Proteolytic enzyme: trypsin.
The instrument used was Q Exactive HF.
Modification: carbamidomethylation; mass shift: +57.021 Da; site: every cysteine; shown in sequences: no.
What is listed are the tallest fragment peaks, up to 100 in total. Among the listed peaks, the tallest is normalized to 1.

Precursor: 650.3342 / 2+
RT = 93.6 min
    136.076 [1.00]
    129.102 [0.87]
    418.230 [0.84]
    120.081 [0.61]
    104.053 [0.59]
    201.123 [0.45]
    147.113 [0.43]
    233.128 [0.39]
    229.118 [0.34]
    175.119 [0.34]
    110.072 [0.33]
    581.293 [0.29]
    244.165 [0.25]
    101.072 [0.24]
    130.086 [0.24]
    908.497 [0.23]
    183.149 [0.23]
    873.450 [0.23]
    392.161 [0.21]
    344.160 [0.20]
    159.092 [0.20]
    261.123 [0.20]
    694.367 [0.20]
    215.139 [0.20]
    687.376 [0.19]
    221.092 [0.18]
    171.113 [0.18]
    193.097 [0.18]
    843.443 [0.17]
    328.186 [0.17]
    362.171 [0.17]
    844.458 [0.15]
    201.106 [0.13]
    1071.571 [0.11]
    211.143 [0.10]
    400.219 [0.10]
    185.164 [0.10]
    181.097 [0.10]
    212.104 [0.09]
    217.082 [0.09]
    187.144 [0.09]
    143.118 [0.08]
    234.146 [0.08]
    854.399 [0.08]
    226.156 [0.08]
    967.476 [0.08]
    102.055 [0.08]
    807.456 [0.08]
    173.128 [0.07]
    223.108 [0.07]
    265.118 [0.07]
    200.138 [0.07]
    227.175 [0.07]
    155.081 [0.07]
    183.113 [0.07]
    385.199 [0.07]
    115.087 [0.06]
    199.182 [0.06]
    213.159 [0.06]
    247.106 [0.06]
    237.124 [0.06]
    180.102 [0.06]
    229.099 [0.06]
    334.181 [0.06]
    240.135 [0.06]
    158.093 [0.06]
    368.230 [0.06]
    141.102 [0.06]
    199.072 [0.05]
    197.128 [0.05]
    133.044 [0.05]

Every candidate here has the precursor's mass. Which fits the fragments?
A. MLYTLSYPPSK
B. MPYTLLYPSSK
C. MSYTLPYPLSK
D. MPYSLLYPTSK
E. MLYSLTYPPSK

Answer B: MPYTLLYPSSK.

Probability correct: 0.99
Explained peaks: [(104.05, "immonium M"), (129.10, "y1-18"), (130.09, "y1-17"), (136.08, "immonium Y"), (147.11, "y1"), (201.11, "a2"), (229.10, "b2"), (234.15, "y2"), (344.16, "int. PYT-18"), (362.17, "int. PYT"), (392.16, "b3"), (400.22, "y4-18"), (418.23, "y4"), (581.29, "y5"), (694.37, "y6"), (807.46, "y7"), (908.50, "y8"), (1071.57, "y9")]